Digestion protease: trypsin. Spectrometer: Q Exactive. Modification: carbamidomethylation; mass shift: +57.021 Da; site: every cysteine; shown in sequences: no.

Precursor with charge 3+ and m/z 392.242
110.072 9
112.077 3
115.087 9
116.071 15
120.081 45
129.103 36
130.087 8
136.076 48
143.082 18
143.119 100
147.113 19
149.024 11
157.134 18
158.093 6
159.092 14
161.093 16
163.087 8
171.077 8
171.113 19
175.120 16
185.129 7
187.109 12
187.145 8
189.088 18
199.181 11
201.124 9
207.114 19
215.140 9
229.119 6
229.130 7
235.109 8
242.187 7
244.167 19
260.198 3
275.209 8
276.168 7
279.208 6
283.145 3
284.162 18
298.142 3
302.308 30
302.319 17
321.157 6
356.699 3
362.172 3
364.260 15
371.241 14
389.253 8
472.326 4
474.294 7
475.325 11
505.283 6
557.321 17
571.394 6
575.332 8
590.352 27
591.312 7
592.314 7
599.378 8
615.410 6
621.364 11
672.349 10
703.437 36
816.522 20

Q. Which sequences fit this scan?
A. AVSTLIDSLKK
Conf.: almost certain

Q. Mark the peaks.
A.
- 147.113: y1
- 275.209: y2
- 475.325: y4
- 590.352: y5
- 703.437: y6
- 816.522: y7
- 171.113: b2
- 129.103: y1-H2O
- 130.087: y1-NH3
- 143.119: a2

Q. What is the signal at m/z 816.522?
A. m/z: 816.522 | Ion: y7 | Description: the last 7 residues (LIDSLKK), charge 1+

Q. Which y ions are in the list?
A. y1, y2, y4, y5, y6 and y7.

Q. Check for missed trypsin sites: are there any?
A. The enzyme failed to cut after K10, giving a count of 1.

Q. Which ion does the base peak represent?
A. The peak at m/z 143.119 is a2: the first 2 residues (AV), charge 1+, minus CO.